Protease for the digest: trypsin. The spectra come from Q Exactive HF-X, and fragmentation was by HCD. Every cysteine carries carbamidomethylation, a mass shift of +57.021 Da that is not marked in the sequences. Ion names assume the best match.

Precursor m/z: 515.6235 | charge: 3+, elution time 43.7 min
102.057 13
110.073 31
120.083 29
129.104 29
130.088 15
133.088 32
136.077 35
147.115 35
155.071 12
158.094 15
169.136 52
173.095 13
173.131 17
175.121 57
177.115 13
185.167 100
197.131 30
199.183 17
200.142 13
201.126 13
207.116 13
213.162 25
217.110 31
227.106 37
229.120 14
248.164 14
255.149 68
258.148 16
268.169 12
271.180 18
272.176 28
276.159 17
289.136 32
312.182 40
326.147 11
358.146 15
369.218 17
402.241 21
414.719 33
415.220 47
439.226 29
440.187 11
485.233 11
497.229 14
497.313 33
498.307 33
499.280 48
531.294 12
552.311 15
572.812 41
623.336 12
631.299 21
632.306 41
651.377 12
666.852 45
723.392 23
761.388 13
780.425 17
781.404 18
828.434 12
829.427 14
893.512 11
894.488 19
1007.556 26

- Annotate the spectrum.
  E immonium 102.057 | H immonium 110.073 | y(1)-H2O+ 129.104 | y(1)-NH3+ 130.088 | Y immonium 136.077 | y(1)+ 147.115 | a(2)+ 185.167 | b(2)+ 213.162 | y(2)-H2O+ 258.148 | y(2)+ 276.159 | y(3)+ 439.226 | y(4)+ 552.311 | y(9)++ 572.812 | y(10)++ 623.336 | y(5)+ 651.377 | y(11)++ 666.852 | y(12)++ 723.392 | y(6)+ 780.425 | y(7)+ 893.512 | b(8)+ 894.488 | y(8)+ 1007.556

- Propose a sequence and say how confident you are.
  VLSTHNIEVIYEK (99%)

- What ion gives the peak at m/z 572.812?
  You are looking at y(9)++ at m/z 572.812, which corresponds to the last 9 residues (HNIEVIYEK), charge 2+.

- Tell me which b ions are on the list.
  b2 and b8.

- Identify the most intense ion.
  It is a(2)+ at m/z 185.167: the first 2 residues (VL), charge 1+, minus CO.

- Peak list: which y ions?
  y1, y2, y3, y4, y5, y6, y7, y8, y9, y10, y11 and y12.